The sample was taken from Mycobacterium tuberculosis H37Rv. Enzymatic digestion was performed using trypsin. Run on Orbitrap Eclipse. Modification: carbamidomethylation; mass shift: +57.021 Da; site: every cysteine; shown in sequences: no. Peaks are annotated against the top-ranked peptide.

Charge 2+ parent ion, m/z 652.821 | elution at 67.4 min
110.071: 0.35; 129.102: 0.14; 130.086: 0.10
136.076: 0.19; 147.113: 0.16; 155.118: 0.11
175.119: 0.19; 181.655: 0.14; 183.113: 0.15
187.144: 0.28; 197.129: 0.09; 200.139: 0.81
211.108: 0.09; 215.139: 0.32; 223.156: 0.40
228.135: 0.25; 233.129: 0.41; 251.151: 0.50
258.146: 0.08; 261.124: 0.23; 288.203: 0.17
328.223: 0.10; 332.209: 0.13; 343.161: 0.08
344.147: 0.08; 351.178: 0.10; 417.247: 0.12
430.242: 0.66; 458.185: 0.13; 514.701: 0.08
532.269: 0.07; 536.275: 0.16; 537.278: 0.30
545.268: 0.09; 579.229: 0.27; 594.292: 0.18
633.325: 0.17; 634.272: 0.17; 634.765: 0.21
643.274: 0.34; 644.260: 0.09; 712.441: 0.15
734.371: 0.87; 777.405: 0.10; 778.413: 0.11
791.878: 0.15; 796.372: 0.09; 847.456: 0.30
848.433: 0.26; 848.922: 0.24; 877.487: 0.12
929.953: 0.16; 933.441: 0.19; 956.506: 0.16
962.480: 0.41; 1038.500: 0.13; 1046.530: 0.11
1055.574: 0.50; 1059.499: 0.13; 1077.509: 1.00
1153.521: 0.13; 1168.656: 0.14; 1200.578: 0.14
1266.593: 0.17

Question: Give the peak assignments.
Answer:
m/z 175.119: y1
m/z 288.203: y2
m/z 417.247: y3
m/z 532.269: y4
m/z 633.325: y5
m/z 734.371: y6
m/z 847.456: y7
m/z 962.480: y8
m/z 1077.509: y9
m/z 228.135: b2
m/z 343.161: b3
m/z 458.185: b4
m/z 1059.499: y9-H2O
m/z 211.108: b2-NH3
m/z 200.139: a2
m/z 344.147: LDD internal

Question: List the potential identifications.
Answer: NLDDITTDEIR, 99%
Further peaks fit a co-eluting peptide: HLVDEPQNLIK (2+, m/z 653.36): y1 147.113, b2 251.151, b5 594.292, y6 712.441, b8 933.441, y8 956.506, b9 1046.530, y9 1055.574, y10 1168.656